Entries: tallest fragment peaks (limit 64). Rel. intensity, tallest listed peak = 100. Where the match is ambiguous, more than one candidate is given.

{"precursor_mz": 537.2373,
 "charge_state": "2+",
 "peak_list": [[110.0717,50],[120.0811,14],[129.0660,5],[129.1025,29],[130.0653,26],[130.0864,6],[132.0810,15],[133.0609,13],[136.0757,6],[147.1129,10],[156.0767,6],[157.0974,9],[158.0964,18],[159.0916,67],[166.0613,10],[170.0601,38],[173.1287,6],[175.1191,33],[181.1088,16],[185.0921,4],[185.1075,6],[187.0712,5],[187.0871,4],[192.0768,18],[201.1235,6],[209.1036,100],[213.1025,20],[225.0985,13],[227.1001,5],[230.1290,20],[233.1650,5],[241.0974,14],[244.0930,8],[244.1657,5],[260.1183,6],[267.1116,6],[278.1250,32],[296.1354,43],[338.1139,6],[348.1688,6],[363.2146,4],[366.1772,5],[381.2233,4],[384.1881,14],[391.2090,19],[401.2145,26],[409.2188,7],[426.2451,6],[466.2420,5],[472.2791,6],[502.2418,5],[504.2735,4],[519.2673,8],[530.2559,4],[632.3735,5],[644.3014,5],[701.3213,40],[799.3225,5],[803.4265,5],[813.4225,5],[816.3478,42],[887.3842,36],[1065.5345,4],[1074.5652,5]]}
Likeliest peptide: WADGNEPER
P(correct): 99%
Molecular formula: C45H64N14O17
Mass error: +2.5 ppm
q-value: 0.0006
Observed mass: 1072.460 Da
Assignments: W immonium = 159.0916; y(1) = 175.1191; a(2) = 230.1290; ADG internal = 244.0930; y(3)-NH3 = 384.1881; y(3) = 401.2145; y(4) = 530.2559; y(5) = 644.3014; y(6) = 701.3213; y(7)-NH3 = 799.3225; y(7) = 816.3478; y(8) = 887.3842

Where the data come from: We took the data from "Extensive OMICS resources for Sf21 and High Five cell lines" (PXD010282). The study's record names Spodoptera frugiperda and Trichoplusia ni. Proteogenomic resource study building genome assemblies and gene predictions for the insect cell lines Sf21 (Spodoptera frugiperda) and High Five (Trichoplusia ni). Deep proteomes of each cell line were acquired to validate predicted genes; there is no experimental treatment. Recorded for this sample: strain: Sf21; material: cells; extract: tryptic peptides, high pH reversed-phase prefractionated; method: MaxQuant Andromeda peak list, HCD FTMS. Enzyme used for proteolysis: trypsin. The software merged each recognised isotope cluster into one peak at charge 1.